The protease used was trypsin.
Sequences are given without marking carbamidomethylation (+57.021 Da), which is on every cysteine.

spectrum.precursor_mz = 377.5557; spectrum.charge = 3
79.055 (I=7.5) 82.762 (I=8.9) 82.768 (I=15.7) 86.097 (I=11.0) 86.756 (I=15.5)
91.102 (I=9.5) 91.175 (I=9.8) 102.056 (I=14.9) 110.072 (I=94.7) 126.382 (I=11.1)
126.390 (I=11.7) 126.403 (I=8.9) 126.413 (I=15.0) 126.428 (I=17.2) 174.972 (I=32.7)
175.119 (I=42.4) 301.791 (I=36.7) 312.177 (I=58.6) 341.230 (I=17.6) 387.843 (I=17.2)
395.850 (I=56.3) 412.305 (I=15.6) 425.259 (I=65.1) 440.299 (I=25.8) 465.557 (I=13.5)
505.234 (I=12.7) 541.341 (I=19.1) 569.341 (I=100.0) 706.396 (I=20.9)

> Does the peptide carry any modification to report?
No modifications to list.

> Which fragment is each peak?
b5 569.341
imm(H) 110.072
y3 425.259
y2 312.177
y1 175.119
b4 440.299
b6 706.396
b3 341.230
a4 412.305
imm(E) 102.056
imm(L/I) 86.097

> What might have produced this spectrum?
#1 RALVEHIHR	confident